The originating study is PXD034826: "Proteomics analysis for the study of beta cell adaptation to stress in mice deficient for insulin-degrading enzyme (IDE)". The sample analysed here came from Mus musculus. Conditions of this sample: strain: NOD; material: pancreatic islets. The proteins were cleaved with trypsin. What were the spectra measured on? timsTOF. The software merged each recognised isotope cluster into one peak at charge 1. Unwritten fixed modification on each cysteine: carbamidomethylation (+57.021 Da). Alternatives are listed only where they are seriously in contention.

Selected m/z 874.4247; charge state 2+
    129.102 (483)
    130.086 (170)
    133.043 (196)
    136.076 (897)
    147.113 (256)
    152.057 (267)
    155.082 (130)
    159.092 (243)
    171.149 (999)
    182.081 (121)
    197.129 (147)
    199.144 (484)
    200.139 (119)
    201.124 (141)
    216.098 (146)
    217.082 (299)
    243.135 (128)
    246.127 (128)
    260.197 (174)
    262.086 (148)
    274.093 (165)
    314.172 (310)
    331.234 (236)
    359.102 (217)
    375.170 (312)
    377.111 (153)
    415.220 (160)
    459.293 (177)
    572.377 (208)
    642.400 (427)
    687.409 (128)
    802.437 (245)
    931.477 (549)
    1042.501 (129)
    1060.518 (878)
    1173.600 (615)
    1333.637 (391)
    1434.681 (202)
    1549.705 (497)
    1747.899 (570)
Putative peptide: VVDTCIEDEDLQALK (99%)
Mass error: +0.2 ppm
Matched intensity: 69%
Bonds covered: 12 of 14
Source protein: Protein transport protein Sec23A (Sec23a, Q01405)
Residues: 134-148
Neutral mass: 1746.835 Da
Specificity: one end was not made by the enzyme
Ion assignments:
    129.102 (483) = y1-H2O
    130.086 (170) = y1-NH3
    133.043 (196) = Imm-C(cam)
    136.076 (897) = none
    147.113 (256) = y1
    152.057 (267) = none
    155.082 (130) = none
    159.092 (243) = none
    171.149 (999) = a2
    182.081 (121) = none
    197.129 (147) = none
    199.144 (484) = b2
    200.139 (119) = none
    201.124 (141) = none
    216.098 (146) = none
    217.082 (299) = internal DT
    243.135 (128) = internal IE
    246.127 (128) = none
    260.197 (174) = y2
    262.086 (148) = internal TC
    274.093 (165) = none
    314.172 (310) = b3
    331.234 (236) = y3
    359.102 (217) = internal DTC-H2O
    375.170 (312) = internal TCI
    377.111 (153) = internal DTC
    415.220 (160) = b4
    459.293 (177) = y4
    572.377 (208) = y5
    642.400 (427) = none
    687.409 (128) = y6
    802.437 (245) = none
    931.477 (549) = y8
    1042.501 (129) = y9-H2O
    1060.518 (878) = y9
    1173.600 (615) = y10
    1333.637 (391) = y11
    1434.681 (202) = y12
    1549.705 (497) = y13
    1747.899 (570) = none